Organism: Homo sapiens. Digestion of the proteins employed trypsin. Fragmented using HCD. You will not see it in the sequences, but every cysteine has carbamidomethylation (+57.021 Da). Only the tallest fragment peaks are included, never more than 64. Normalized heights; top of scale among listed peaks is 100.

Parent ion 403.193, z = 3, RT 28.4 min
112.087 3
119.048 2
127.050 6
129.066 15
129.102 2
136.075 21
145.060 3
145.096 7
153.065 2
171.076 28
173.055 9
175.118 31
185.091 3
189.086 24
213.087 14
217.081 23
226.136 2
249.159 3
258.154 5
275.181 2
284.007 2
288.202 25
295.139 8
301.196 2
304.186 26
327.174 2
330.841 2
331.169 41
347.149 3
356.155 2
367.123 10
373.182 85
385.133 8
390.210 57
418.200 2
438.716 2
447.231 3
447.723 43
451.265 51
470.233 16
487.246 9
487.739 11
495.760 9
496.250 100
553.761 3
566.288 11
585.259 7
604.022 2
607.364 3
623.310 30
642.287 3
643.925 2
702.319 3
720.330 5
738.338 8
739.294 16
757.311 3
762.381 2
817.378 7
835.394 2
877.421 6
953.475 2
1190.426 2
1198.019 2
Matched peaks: 175.118: y1 | 288.202: y2 | 451.265: y3 | 226.136: y3++ | 566.288: y4 | 623.310: y5 | 738.338: y6 | 835.394: y7 | 418.200: y7++ | 258.154: b2 | 373.182: b3 | 470.233: b4 | 585.259: b5 | 642.287: b6 | 757.311: b7 | 720.330: y6-H2O | 817.378: y7-H2O | 356.155: b3-NH3 | 739.294: b7-H2O | 385.133: internal DPN[Deamidated]G | 112.087: imm(R-NH3) | 136.075: imm(Y)
What it could be:
#1 RTDPN[Deamidated]GDYIR (very strong)
PTMs: deamidation on N5; Elemental formula: C50H78N16O19; Theoretical neutral mass: 1206.5629 Da; Matched intensity: 41%; Bonds covered: 8 of 9; Observed mass: 1206.557 Da; Residues whose order the peaks leave open: R1-T2